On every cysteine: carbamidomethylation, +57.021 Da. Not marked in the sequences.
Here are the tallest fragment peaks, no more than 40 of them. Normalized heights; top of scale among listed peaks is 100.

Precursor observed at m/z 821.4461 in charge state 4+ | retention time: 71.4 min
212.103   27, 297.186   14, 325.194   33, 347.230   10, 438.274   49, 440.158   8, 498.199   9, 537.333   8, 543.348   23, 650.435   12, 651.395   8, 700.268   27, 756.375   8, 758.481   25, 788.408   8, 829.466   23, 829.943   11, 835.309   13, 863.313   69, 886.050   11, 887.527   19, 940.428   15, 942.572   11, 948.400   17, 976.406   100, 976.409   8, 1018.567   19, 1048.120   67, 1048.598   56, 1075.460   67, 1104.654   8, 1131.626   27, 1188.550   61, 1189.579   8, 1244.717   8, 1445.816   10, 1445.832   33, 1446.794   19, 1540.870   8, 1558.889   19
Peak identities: 347.230 = y_3+ +SLK, 543.348 = y_5+ +PV, 758.481 = y_7+ +SK, 887.527 = y_8+ +E, 1018.567 = y_9+ +M, 1131.626 = y_10+ +L, 1244.717 = y_11+ +I, 1445.816 = y_14+ +GGS, 1558.889 = y_15+ +L, 829.466 = y_16++ +V, 942.572 = y_18++ +IL, 1048.120 = y_20++ +PN, 1104.654 = y_21++ +L, 498.199 = b_5+, 863.313 = b_8+ +SDY, 976.406 = b_9+ +I, 1075.460 = b_10+ +V, 1188.550 = b_11+ +L, 1540.870 = y_15-H2O+, 212.103 = int. PN, 438.274 = int. LPNI
Top hit: SHGSESDYIVLPNILVLGGSILMESKPVSLK
Probability correct: 0.99
Lower-ranked matches: none
Modified residues: none
Mass error: -0.9 ppm
Intensity explained: 67%
Cleavages seen: 16 of 30
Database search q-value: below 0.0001
Measured neutral mass: 3281.755 Da

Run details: The proteins were cleaved with trypsin.